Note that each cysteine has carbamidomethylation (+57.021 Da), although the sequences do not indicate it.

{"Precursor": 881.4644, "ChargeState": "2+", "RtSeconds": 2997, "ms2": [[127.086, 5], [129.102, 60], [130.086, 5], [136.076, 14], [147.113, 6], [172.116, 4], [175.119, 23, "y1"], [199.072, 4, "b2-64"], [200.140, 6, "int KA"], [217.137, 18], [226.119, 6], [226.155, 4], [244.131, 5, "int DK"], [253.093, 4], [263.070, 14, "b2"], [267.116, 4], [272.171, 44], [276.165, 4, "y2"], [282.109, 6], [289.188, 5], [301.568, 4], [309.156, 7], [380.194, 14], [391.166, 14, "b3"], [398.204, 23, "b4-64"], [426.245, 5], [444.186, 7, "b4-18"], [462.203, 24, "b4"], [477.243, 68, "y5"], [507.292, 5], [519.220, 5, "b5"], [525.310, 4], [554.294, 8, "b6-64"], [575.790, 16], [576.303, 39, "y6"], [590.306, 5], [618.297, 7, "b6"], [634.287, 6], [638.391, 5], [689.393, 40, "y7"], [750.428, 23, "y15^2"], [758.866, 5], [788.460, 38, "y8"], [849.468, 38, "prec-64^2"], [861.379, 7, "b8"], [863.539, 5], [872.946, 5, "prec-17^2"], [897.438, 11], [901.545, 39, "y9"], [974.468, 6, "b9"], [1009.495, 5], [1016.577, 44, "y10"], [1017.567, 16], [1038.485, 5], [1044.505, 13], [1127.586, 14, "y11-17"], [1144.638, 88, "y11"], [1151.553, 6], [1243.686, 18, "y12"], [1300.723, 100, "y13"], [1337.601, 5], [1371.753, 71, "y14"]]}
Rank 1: M(ox)DKAGVQDIVLVGGSTR 0.99
PTMs: oxidation on M1 | Molecular formula: C73H128N22O26S | Calculated mass: 1760.9091 Da | Explained intensity: 70% | Bonds covered: 13 of 16 | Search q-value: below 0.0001 | Precursor neutral mass: 1760.914 Da | Residues whose order the peaks leave open: M1-D2, G13-S15

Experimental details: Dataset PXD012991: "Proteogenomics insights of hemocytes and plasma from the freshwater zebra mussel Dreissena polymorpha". The material is from Dreissena polymorpha. The proteins underwent trypsin digestion. The measurements were made on Q Exactive.